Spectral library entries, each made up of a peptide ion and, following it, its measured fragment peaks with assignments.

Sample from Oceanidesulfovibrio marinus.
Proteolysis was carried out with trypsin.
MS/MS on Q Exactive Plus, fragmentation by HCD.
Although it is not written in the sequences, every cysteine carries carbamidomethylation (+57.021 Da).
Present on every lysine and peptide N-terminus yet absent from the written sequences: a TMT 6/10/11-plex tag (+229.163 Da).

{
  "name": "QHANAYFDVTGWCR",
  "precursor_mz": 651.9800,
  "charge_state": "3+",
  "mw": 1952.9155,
  "moz": [1146.647,1145.648,1040.461,914.466,905.394,898.458,897.956,893.392,889.958,862.437,806.326,805.895,804.429,778.364,760.916,756.362,751.404,706.827,696.393,691.299,679.296,646.011,645.680,642.887,631.873,620.872,588.784,578.248,574.360,566.323,562.257,541.391,524.825,495.287,467.313,457.737,443.740,442.322,435.226,433.214,399.257,376.275,376.206,363.739,362.208,360.028,358.228,343.253,340.687,326.690,315.259,283.666,272.135,248.180,248.147,234.150,230.170,186.087,175.119,162.915,158.093,136.076,120.081,112.087],
  "I": [6,6,20,7,27,43,29,16,11,14,9,30,7,12,24,18,10,11,22,46,20,39,18,5,80,8,19,13,15,7,16,7,100,15,8,7,14,19,9,31,10,6,72,8,10,5,6,32,64,8,13,13,5,7,15,6,45,6,43,6,10,16,11,7],
  "ann": ["","","y8","b6","","","","y7","","","","","","y6","","","b5","","","","y5","","","","","","b8 2+","y4","","b3","","","","b2","","b6 2+","","","","","","","b5 2+","","","","b1","","b4 2+","","","b3 2+","","","b2 2+","","cleaved tag","","y1","","y1-NH3","imm Y","imm F","imm R-NH3"]
}
Confidence in the match: 0.99

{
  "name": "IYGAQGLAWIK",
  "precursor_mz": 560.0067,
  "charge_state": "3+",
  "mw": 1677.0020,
  "moz": [1072.620,1003.574,932.535,876.502,875.502,858.495,819.455,802.507,798.463,761.479,746.477,743.465,705.453,675.439,660.428,634.375,608.381,606.384,605.383,571.334,563.338,533.364,532.338,529.319,489.359,487.280,475.343,473.328,448.275,437.213,429.749,410.232,401.756,381.721,376.275,375.271,372.235,343.253,330.717,328.168,323.171,312.154,301.206,298.140,248.181,231.116,230.170,220.313,220.300,217.082,213.087,203.121,197.128,196.060,185.092,183.113,175.119,173.150,169.133,159.091,136.075,120.081,110.071,104.053],
  "I": [5,5,3,64,3,3,15,11,6,7,4,5,12,8,27,5,5,84,3,5,3,3,8,5,18,10,58,8,18,4,4,5,9,3,100,3,9,4,8,6,3,3,8,3,6,3,25,4,6,8,3,7,22,4,6,4,6,3,38,18,6,12,15,11],
  "ann": ["","b8","b7","","","","b6","","","","y4","","","y3","","b4","","a4","","","b3","","","","y2","","","","","","","","","","y1","","","b1","","","","","","","","","cleaved tag","","","","","","","","","","","","","imm W","imm Y","","",""]
}
Confidence in the match: 0.99

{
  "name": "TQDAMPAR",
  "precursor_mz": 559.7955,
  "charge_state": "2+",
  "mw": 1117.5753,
  "moz": [964.470,963.501,962.469,960.476,944.472,889.426,829.464,776.383,645.340,601.353,574.304,551.297,550.802,545.287,542.291,541.312,537.301,536.249,527.297,527.263,487.310,400.219,385.208,376.276,361.198,342.178,331.218,330.241,329.238,326.183,303.223,301.666,289.162,287.192,287.135,272.136,269.125,256.166,253.130,248.181,246.157,243.134,235.119,230.170,220.364,220.350,201.088,199.108,176.160,175.119,173.092,169.098,168.066,158.092,157.109,156.077,155.082,139.826,136.076,116.071,115.087,112.087,110.072,104.053],
  "I": [4,10,13,9,4,4,8,14,12,7,30,9,7,33,10,5,4,4,7,9,5,9,4,12,4,9,8,24,17,18,4,5,19,4,9,7,7,6,8,21,6,6,7,48,9,16,4,4,5,100,5,4,5,13,4,6,4,4,10,6,5,10,10,5],
  "ann": ["","","","","b7","","","b5","b4","","b3","","","y5","","","","","","","","","","","","","b1","","","y3-NH3","a1","","","","","","","","","","y2","","","cleaved tag","","","","","","y1","","","","y1-NH3","y1-H2O","","","","","","","imm R-NH3","","imm M"]
}
Confidence in the match: 0.99